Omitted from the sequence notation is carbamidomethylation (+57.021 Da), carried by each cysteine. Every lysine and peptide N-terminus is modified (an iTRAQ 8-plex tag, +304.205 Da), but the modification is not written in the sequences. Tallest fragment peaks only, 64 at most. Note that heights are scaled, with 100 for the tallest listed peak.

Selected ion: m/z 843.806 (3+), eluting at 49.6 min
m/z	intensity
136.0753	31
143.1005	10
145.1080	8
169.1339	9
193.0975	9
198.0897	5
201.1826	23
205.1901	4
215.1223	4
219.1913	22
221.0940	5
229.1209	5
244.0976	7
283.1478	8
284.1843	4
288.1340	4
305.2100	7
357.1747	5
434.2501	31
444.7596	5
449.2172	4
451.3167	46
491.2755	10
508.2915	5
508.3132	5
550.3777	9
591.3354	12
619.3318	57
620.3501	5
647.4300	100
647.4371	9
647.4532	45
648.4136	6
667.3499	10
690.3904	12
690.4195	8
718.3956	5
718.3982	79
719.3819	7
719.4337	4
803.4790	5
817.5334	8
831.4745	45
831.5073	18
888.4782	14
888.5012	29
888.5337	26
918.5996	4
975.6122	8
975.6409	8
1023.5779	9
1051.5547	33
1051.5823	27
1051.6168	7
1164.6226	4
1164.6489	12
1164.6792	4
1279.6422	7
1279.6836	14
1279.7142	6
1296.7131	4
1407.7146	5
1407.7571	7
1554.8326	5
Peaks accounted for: y1 at 451.3167, y2 at 550.3777, y3 at 647.4371, y5 at 817.5334, y6 at 918.5996, y7 at 975.6122, b1 at 434.2501, b2 at 491.2755, b3 at 619.3318, b4 at 718.3982, b5 at 831.4745, b6 at 888.5012, b7 at 1051.5823, b8 at 1164.6489, b9 at 1279.6836, b10 at 1407.7571, b11 at 1554.8326, a3 at 591.3354, a7 at 1023.5779, internal-LDQ at 357.1747, imm Y at 136.0753, cleaved tag at 305.2100
Possible sequences:
  EGQVIGYLDQFGTGLPVK - 99%
Chemical formula: C102[13C]14H185N27[15N]2O33; Residues the ladder does not order: G14-L15

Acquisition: Taxon: Arachis hypogaea. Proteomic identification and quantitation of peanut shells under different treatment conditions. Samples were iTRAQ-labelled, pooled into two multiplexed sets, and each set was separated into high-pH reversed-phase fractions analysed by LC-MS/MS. Sample conditions: run type: fraction series; material: shell; extract: high-pH reversed-phase peptide fraction; itraq channels: mixed treatment conditions. Enzyme used for proteolysis: trypsin. Tandem mass spectra were obtained on TripleTOF 5600.